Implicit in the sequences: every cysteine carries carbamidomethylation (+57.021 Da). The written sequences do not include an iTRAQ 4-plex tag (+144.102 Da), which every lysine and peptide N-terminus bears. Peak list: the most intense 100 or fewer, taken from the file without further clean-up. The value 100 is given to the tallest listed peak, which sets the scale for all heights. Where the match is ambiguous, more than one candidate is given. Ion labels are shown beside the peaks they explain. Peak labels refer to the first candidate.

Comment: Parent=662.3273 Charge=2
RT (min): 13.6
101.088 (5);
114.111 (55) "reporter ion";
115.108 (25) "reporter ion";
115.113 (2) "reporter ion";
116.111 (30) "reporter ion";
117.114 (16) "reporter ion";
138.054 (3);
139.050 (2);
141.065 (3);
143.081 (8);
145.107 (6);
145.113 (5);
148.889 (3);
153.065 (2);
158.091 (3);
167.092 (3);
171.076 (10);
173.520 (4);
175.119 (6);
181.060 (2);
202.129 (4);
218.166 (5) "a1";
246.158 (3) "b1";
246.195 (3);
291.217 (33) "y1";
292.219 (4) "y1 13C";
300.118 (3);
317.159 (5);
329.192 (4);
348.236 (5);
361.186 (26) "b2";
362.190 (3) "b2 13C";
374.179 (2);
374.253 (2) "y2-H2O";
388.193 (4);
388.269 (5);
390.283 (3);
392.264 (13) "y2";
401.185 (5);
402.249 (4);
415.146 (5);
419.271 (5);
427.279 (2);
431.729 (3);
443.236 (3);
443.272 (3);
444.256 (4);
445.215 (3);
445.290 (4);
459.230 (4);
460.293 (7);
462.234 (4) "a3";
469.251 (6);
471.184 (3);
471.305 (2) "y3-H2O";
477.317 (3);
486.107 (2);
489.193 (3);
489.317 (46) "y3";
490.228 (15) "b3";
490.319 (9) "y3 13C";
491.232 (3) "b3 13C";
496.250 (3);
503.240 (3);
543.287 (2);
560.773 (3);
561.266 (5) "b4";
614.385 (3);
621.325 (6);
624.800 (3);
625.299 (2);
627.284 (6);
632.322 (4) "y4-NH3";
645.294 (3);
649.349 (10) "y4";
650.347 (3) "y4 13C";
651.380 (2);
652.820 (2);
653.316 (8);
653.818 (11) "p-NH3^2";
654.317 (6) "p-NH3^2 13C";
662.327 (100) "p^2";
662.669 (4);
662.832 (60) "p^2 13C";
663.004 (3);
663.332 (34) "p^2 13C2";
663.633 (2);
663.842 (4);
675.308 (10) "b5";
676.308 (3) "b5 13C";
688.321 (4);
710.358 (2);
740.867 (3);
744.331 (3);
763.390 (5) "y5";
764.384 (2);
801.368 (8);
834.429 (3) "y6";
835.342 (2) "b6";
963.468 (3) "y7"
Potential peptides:
* TDEANCPTK	99%
Formula: C48[13C]6H90N14[15N]2O20S
Cleavages seen: 8 of 8
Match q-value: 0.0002
Species: Homo sapiens
Precursor neutral mass: 1322.640 Da
Order taken from the database: none

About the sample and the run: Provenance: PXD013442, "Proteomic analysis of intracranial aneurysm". Organism of origin: Homo sapiens. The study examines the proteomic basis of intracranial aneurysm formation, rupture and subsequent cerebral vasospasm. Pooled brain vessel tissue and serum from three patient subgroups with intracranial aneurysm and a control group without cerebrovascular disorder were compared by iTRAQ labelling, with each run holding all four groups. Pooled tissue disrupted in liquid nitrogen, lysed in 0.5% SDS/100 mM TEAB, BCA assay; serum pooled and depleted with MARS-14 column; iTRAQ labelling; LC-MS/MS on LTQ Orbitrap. Experimental condition: material: brain vessel tissue; groups in itraq mix: control and three intracranial aneurysm subgroups (pooled). Protease for the digest: trypsin. Measured on LTQ Orbitrap (HCD).